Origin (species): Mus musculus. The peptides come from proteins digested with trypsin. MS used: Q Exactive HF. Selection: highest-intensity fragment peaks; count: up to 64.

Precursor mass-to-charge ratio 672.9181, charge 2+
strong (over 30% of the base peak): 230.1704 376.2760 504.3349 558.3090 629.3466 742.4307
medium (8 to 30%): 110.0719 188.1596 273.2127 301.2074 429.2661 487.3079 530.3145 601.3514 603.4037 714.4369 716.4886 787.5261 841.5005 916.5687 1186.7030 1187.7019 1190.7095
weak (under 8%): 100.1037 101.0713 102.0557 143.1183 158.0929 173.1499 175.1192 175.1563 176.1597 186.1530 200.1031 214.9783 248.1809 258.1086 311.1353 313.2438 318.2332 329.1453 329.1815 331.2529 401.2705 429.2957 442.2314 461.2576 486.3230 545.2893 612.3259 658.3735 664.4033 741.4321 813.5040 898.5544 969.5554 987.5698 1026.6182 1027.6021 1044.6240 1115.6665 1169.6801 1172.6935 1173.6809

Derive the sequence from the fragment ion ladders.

The precursor at m/z 672.9181 with charge 2+ has a neutral mass of 1343.822 Da.

y ladder as read from the C-terminus, with water plus a proton (19.018) as the base:
y1 376.2760: +357.2582 = K(+229.16)
y2 504.3349: +128.0589 = Q
y3 603.4037: +99.0688 = V
y4 716.4886: +113.0849 = L/I
y5 787.5261: +71.0375 = A
y6 916.5687: +129.0426 = tentatively E
y7 1044.6240: +128.0553 = Q
Between the last y ion and the whole peptide (MH+): 300.20 = A with the terminal +229.16

In the b series, reading runs from the N-terminus and begins at a proton (1.007):
b1 301.2074: +300.2001 = A with the terminal +229.16
b2 429.2661: +128.0587 = Q
b3 558.3090: +129.0429 = tentatively E
b4 629.3466: +71.0376 = A
b5 742.4307: +113.0841 = L/I
b6 841.5005: +99.0698 = V
b7 969.5554: +128.0549 = Q
Delta (MH+ - H2O - last b): 357.26 = K(+229.16)

Combined: [TMT6plex]-AQ<gap 129.0429>ALVQK[TMT6plex]. These steps give only the mass of each gap. Read L as L or I.

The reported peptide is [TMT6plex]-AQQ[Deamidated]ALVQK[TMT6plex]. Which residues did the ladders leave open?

Q[Deamidated] accounts for the 129.0429 gap (calc. 129.043).
Total: 1343.818 Da calculated, 1343.822 Da from the precursor.

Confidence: 99%
Ion assignments:
- 101.0713: immonium Q
- 230.1704: whole tag
- 258.1086: int. QQ[Deamidated]
- 273.2127: a1
- 301.2074: b1
- 329.1453: int. QQ[Deamidated]A
- 376.2760: y1
- 401.2705: a2
- 429.2661: b2
- 442.2314: int. QQ[Deamidated]AL
- 486.3230: y2-H2O
- 487.3079: y2-NH3
- 504.3349: y2
- 530.3145: a3
- 558.3090: b3
- 601.3514: a4
- 603.4037: y3
- 612.3259: b4-NH3
- 629.3466: b4
- 664.4033: precursor-NH3++
- 714.4369: a5
- 716.4886: y4
- 742.4307: b5
- 787.5261: y5
- 813.5040: a6
- 841.5005: b6
- 916.5687: y6
- 969.5554: b7
- 1027.6021: y7-NH3
- 1044.6240: y7